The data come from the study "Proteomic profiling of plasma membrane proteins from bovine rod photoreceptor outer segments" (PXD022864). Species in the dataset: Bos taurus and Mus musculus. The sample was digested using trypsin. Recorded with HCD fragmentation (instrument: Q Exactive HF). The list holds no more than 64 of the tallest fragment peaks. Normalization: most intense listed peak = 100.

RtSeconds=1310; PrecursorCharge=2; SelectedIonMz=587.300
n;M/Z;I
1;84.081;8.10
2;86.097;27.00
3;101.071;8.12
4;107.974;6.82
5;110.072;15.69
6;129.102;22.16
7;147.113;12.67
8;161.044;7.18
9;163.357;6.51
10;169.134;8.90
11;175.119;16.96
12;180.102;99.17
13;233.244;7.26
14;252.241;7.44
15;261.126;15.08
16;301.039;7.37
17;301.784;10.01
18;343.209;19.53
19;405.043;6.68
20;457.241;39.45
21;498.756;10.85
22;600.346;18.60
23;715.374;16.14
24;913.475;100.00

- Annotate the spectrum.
  84.081 [K-NH3 immonium]; 86.097 [L/I immonium]; 175.119 [y_1+]; 261.126 [b_2+]; 343.209 [y_3+]; 457.241 [y_8++]; 600.346 [y_5+]; 715.374 [y_6+]; 913.475 [y_8+]

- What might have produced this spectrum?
  IM[+15.9949]PTDKEPAR, probability 99%

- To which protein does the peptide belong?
  Sodium-coupled neutral amino acid transporter 3 (Slc38a3, Q9DCP2, Mus musculus), residues 456 to 465.